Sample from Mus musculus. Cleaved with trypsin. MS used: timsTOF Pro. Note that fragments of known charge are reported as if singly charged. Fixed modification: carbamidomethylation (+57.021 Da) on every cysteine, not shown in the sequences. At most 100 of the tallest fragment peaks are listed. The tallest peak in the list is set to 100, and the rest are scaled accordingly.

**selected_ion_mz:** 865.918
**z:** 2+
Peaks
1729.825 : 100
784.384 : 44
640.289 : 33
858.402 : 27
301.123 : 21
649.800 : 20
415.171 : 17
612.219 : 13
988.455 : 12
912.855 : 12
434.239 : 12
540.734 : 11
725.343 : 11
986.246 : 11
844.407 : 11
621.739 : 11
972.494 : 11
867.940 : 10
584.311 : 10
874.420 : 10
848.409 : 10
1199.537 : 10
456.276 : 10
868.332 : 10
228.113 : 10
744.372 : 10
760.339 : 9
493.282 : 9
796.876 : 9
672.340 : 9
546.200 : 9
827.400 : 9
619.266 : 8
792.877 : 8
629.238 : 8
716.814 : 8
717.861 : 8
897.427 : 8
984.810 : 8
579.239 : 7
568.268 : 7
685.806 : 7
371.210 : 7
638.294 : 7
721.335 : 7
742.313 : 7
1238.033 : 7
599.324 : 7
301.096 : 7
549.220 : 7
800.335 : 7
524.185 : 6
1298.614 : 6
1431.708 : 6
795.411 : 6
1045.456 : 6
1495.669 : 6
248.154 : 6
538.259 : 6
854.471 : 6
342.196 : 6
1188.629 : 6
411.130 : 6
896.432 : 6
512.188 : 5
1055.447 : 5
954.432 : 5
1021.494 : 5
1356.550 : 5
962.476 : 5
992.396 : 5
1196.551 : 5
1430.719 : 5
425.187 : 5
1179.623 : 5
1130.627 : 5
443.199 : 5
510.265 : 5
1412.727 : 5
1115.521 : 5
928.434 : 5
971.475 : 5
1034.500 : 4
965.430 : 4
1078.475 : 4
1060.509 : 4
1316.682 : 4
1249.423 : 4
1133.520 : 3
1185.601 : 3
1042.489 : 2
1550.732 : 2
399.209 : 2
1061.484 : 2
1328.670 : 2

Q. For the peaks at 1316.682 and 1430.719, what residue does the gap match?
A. Observed 114.037, residue mass 114.043, matched to asparagine (N).

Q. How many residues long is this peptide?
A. 14 residues long.

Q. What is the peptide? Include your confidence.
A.
* YHNMTLLDAHTWTK, 0.99

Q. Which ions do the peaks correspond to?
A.
mz,ion
784.384,y(13)²⁺
640.289,b(11)-H2O²⁺
858.402,y(7)
415.171,b(3)
988.455,b(8)
434.239,y(3)
584.311,y(10)-H2O²⁺
760.339,b(6)
672.340,y(5)
792.877,b(13)²⁺
629.238,b(5)-H2O
1196.551,b(10)
1430.719,y(12)
1412.727,y(12)-H2O
971.475,y(8)
1316.682,y(11)
1550.732,y(13)-NH3

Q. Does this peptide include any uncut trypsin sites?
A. No missed cleavages.

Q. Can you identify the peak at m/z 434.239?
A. The signal at m/z 434.239 corresponds to y(3), namely the last 3 residues (WTK), charge 1+.

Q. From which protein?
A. Dual specificity phosphatase 21 (Dusp21, Q9D9D8), residues 123 to 136.

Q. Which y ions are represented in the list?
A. y3, y5, y7, y8, y11, y12 and y13.